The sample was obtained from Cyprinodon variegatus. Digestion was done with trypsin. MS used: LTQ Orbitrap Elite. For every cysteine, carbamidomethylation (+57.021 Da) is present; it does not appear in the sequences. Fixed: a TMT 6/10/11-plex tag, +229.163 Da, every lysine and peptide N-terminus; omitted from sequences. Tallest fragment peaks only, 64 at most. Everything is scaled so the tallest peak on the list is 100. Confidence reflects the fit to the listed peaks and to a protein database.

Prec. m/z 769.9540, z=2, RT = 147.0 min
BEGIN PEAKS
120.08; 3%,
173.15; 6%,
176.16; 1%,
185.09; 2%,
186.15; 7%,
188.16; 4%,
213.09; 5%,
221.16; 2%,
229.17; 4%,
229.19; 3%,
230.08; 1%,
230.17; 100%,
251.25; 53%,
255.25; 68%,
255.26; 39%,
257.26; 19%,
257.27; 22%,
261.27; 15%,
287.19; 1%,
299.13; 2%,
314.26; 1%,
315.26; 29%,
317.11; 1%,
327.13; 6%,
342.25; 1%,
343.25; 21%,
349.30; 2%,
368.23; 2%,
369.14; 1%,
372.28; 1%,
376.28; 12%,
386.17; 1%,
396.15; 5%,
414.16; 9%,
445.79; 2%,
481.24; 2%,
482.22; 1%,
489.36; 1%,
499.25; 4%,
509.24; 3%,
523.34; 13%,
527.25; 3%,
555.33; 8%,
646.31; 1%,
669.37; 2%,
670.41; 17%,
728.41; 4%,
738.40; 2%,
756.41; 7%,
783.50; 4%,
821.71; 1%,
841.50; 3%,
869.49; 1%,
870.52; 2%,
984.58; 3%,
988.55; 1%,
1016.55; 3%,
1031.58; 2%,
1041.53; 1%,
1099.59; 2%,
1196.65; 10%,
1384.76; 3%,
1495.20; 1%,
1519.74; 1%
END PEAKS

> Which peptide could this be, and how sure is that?
LPDNSLFFK (near certain, 99%)

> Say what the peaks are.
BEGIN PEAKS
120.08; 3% immonium F,
173.15; 6% unassigned,
176.16; 1% unassigned,
185.09; 2% unassigned,
186.15; 7% unassigned,
188.16; 4% unassigned,
213.09; 5% unassigned,
221.16; 2% unassigned,
229.17; 4% unassigned,
229.19; 3% unassigned,
230.08; 1% unassigned,
230.17; 100% cleaved tag,
251.25; 53% unassigned,
255.25; 68% unassigned,
255.26; 39% unassigned,
257.26; 19% unassigned,
257.27; 22% unassigned,
261.27; 15% unassigned,
287.19; 1% unassigned,
299.13; 2% unassigned,
314.26; 1% unassigned,
315.26; 29% a1+,
317.11; 1% internal DNS,
327.13; 6% internal PDN,
342.25; 1% unassigned,
343.25; 21% b1+,
349.30; 2% unassigned,
368.23; 2% unassigned,
369.14; 1% unassigned,
372.28; 1% unassigned,
376.28; 12% y1+,
386.17; 1% unassigned,
396.15; 5% unassigned,
414.16; 9% internal PDNS,
445.79; 2% unassigned,
481.24; 2% unassigned,
482.22; 1% unassigned,
489.36; 1% unassigned,
499.25; 4% unassigned,
509.24; 3% unassigned,
523.34; 13% y2+,
527.25; 3% internal PDNSL,
555.33; 8% b3+,
646.31; 1% unassigned,
669.37; 2% b4+,
670.41; 17% y3+,
728.41; 4% a5+,
738.40; 2% b5-H2O+,
756.41; 7% b5+,
783.50; 4% y4+,
821.71; 1% unassigned,
841.50; 3% a6+,
869.49; 1% b6+,
870.52; 2% unassigned,
984.58; 3% y6+,
988.55; 1% unassigned,
1016.55; 3% b7+,
1031.58; 2% unassigned,
1041.53; 1% unassigned,
1099.59; 2% y7+,
1196.65; 10% y8+,
1384.76; 3% unassigned,
1495.20; 1% unassigned,
1519.74; 1% unassigned
END PEAKS

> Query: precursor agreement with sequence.
The theoretical value, m/z 769.9528, yields a relative error of +1.6 ppm.

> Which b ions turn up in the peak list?
b1, b3, b4, b5, b6 and b7.